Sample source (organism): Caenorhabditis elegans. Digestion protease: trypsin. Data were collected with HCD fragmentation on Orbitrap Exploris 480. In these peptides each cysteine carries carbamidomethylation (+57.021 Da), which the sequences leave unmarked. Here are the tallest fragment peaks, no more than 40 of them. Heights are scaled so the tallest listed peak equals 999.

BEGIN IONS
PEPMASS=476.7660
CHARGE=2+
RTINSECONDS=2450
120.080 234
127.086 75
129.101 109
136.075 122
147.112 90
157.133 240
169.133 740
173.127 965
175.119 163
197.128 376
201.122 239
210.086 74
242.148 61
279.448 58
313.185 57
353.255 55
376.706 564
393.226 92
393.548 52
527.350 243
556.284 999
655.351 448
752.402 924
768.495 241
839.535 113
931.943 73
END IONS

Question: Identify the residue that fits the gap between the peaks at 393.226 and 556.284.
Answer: The gap equals 163.058 and corresponds to tyrosine (Y), which has a residue mass of 163.063.

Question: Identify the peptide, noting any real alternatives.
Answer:
* SLPVYAFR [firm, 99%]

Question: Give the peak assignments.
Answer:
175.12 → y1 +R
393.23 → y3 +AF
556.28 → y4 +Y
655.35 → y5 +V
752.40 → y6 +P
376.71 → y6(2+)
201.12 → b2 +SL
173.13 → a2
169.13 → PV-CO internal
197.13 → PV internal
120.08 → F immonium
136.08 → Y immonium

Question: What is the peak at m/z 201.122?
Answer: The ion at m/z 201.122 is b2, corresponding to the first 2 residues (SL), charge 1+.

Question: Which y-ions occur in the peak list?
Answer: y1, y3, y4, y5 and y6.

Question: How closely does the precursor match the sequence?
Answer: With a calculated m/z of 476.7662, the error comes to -0.4 ppm.

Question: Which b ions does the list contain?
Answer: b2.